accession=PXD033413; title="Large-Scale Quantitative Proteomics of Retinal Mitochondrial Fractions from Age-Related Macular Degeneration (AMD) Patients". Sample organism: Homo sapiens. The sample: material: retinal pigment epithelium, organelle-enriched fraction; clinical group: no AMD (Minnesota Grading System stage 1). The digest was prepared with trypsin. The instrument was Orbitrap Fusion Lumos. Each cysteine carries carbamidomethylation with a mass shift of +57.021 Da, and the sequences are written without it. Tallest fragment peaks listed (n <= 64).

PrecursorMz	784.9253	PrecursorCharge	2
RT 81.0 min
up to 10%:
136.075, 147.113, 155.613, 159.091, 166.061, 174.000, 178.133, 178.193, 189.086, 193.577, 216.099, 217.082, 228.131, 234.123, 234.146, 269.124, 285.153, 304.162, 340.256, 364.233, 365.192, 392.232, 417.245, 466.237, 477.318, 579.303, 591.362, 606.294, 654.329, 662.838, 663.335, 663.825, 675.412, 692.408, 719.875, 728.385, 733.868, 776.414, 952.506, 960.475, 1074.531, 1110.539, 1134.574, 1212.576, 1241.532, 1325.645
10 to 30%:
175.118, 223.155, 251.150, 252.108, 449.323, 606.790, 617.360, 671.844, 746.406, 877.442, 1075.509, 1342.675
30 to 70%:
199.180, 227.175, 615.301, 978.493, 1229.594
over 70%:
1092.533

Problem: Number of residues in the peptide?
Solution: Number of residues: 13.

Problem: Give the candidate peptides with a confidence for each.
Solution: IILHNTMESLLER
Certainty: 0.99

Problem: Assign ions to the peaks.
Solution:
m/z 1092.53: y9
m/z 615.30: y10^2
m/z 1229.59: y10
m/z 978.49: y8
m/z 227.18: b2
m/z 199.18: a2
m/z 1342.68: y11
m/z 251.15: LH internal
m/z 671.84: y11^2
m/z 877.44: y7
m/z 175.12: y1
m/z 1075.51: y9-NH3
m/z 617.36: y5
m/z 606.79: y10-NH3^2
m/z 449.32: a4
m/z 223.16: LH-CO internal
m/z 746.41: y6
m/z 252.11: HN internal
m/z 663.34: y11-NH3^2
m/z 477.32: b4
m/z 728.39: y12^2
m/z 606.29: y10-H2O^2
m/z 776.41: parent-NH3^2
m/z 960.48: y8-H2O
m/z 365.19: y6-NH3^2
m/z 662.84: y11-H2O^2
m/z 1074.53: y9-H2O
m/z 364.23: ILH internal
m/z 216.10: NT internal
m/z 591.36: b5
m/z 1212.58: y10-NH3
m/z 189.09: ES-CO internal
m/z 466.24: LHNT internal
m/z 304.16: y2
m/z 692.41: b6
m/z 217.08: ES internal
m/z 719.88: y12-NH3^2
m/z 417.25: y3
m/z 340.26: b3
m/z 1325.65: y11-NH3